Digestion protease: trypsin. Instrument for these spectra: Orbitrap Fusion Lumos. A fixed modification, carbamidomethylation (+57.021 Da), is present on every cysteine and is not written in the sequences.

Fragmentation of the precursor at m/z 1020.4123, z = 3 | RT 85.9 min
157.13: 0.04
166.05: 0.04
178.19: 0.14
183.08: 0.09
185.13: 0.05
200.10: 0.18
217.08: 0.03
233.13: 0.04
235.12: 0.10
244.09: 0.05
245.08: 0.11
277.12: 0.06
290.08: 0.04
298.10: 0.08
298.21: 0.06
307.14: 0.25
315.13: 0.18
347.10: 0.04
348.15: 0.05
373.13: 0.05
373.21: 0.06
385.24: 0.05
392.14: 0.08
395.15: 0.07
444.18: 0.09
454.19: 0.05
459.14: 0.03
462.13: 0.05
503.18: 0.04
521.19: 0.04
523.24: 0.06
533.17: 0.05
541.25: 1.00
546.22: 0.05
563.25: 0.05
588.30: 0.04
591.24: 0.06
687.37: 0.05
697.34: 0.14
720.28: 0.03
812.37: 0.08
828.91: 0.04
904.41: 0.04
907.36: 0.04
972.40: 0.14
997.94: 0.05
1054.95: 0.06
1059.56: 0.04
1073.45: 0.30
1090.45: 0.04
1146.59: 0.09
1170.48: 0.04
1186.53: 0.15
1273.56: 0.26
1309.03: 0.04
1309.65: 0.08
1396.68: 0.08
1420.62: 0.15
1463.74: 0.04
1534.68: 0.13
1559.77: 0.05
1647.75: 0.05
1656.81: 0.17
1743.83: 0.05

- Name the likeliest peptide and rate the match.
  AQDEFECAN(+0.98)GECINFSLTCDGVPHCK, 0.95

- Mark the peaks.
  - 183.08: b2-NH3+
- 200.10: b2+
- 217.08: internal-DE-CO
- 235.12: internal-PH
- 244.09: internal-QD
- 245.08: internal-DE
- 277.12: internal-EF
- 290.08: internal-EC
- 298.10: b3-NH3+
- 307.14: y2+
- 315.13: b3+
- 347.10: internal-CAN(+0.98)
- 373.13: internal-QDE
- 392.14: internal-DEF
- 395.15: internal-PHC
- 444.18: b4+
- 462.13: internal-N(+0.98)GEC
- 521.19: internal-DEFE
- 523.24: y4-H2O+
- 541.25: y4+
- 591.24: b5+
- 697.34: y6+
- 720.28: b6+
- 812.37: y7+
- 904.41: y15++
- 972.40: y8+
- 1054.95: y18++
- 1073.45: y9+
- 1090.45: y19++
- 1170.48: y20++
- 1186.53: y10+
- 1273.56: y11+
- 1420.62: y12+
- 1534.68: y13+
- 1647.75: y14+

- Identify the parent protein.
  Prolow-density lipoprotein receptor-related protein 1 (LRP1, Q07954), residues 2526 to 2551.